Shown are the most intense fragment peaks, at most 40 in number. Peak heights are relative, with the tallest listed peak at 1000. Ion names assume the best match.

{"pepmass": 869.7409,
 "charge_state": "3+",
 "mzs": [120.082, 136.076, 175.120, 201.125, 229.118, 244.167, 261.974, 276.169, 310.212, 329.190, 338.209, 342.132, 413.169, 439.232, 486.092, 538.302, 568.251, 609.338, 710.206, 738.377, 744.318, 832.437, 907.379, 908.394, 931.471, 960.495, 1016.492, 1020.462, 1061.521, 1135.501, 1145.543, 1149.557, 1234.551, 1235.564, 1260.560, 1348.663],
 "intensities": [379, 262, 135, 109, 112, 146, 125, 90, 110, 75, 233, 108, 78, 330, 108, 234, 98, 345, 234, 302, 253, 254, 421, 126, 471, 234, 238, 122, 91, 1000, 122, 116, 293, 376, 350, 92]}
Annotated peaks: y1 at 175.120, y2 at 276.169, y3 at 439.232, y4 at 538.302, y5 at 609.338, y6 at 738.377, y8 at 1016.492, y9 at 1145.543, y10 at 1260.560, b6 at 744.318, b7 at 907.379, b8 at 1020.462, b9 at 1135.501, b9++ at 568.251, b10 at 1234.551, int ID-CO at 201.125, int ID at 229.118, imm. F at 120.082, imm. Y at 136.076, b10 M+1 at 1235.564
Proposed peptide: RLEDDDYIDVIDEFMEAVYTR (very strong)
Mods: none | Chemical formula: C114H171N27O41S | Share of listed intensity explained: 68% | Backbone bonds with an ion: 14 of 20 | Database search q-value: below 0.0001

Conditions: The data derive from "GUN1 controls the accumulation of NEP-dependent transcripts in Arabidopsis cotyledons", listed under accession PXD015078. The sample material stems from Arabidopsis thaliana. Sample details: strain: Col-0; genotype: wild type; material: seedlings (cotyledons); treatment: lincomycin; time: 6 days after sowing; extract: soluble protein fraction. Protein digestion was performed with trypsin. Measured on Q Exactive.